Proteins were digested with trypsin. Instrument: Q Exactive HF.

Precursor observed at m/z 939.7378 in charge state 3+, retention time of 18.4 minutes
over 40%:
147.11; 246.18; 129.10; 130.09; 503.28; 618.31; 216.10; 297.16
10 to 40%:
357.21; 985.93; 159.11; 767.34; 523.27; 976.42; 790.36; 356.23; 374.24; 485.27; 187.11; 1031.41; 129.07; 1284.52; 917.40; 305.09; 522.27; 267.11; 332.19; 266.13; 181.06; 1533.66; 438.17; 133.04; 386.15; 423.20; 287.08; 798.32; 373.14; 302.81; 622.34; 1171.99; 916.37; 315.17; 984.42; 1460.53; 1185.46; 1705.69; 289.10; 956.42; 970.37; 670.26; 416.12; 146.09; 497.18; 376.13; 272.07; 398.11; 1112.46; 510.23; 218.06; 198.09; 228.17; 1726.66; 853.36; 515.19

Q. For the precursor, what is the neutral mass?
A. The expression (m/z − 1.00728) × 3 evaluates to 2816.192 Da.

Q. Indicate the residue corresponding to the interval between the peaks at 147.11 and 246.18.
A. The spacing of 99.07 matches valine (V), whose residue mass is 99.07.

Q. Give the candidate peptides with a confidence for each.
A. VSQC(cam)GSVEHQGDNRTGEGEGDDEQVK, confident, 99%

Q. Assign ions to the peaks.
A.
129.10,y_1-H2O
130.09,y_1-NH3
133.04,immonium C(cam)
147.11,y_1
159.11,a_2
187.11,b_2
198.09,internal-SQ-H2O
216.10,internal-SQ
218.06,internal-C(cam)G
228.17,y_2-H2O
246.18,y_2
266.13,internal-HQ
267.11,internal-EH
287.08,internal-C(cam)GS-H2O
289.10,internal-QC(cam)
297.16,b_3-H2O
305.09,internal-C(cam)GS
315.17,b_3
356.23,y_3-H2O
357.21,y_3-NH3
373.14,internal-DEQ
374.24,y_3
376.13,internal-SQC(cam)
438.17,internal-HQGD
485.27,y_4-H2O
503.28,y_4
515.19,b_5-NH3
618.31,y_5
767.34,y_14^2+
790.36,y_7
853.36,y_16^2+
917.40,y_17^2+
956.42,a_9
976.42,y_9
984.42,b_9
985.93,y_18^2+
1112.46,b_10
1171.99,y_22^2+
1284.52,b_12
1533.66,y_14